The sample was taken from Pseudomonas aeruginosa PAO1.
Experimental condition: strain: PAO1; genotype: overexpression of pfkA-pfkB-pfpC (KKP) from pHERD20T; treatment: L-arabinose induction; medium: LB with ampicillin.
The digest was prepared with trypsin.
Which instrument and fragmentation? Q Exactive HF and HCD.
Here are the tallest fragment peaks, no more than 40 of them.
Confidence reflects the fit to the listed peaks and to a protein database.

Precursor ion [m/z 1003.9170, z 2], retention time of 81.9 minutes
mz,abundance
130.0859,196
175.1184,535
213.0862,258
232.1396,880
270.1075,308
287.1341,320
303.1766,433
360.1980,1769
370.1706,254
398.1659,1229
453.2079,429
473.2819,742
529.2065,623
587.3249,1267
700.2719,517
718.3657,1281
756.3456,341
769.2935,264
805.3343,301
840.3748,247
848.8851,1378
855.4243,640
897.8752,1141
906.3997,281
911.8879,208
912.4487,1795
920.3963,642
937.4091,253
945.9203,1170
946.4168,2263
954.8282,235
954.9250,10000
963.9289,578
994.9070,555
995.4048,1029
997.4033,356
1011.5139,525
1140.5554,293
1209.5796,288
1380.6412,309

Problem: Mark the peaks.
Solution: 954.9250 = p-H3PO4²⁺; 912.4487 = y9; 360.1980 = y4; 848.8851 = y17-H3PO4²⁺; 718.3657 = y7; 587.3249 = y6; 398.1659 = b4; 897.8752 = y17²⁺; 995.4048 = p-NH3²⁺; 232.1396 = y2; 473.2819 = y5; 855.4243 = y8; 529.2065 = b5; 994.9070 = p-H2O²⁺; 175.1184 = y1; 1011.5139 = y10; 700.2719 = b7; 303.1766 = y3; 997.4033 = b10-H3PO4; 756.3456 = y15-H3PO4²⁺; 1380.6412 = y14-H3PO4; 270.1075 = b3; 805.3343 = y15²⁺; 1140.5554 = y11; 1209.5796 = y12-H3PO4; 906.3997 = y18-H3PO4²⁺; 769.2935 = b8-H3PO4; 213.0862 = b2; 370.1706 = a4

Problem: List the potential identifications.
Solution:
1. PDGQMGNS[Phospho]EVGHMNLGAGR (firm)

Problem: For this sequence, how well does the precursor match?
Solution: The m/z calculates to 1003.9141, so the error is +2.9 ppm.

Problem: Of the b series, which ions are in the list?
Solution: b2, b3, b4, b5 and b7.

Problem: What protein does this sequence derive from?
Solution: 2,3-bisphosphoglycerate-independent phosphoglycerate mutase (gpmI, Q9HU53), residues 57 to 75.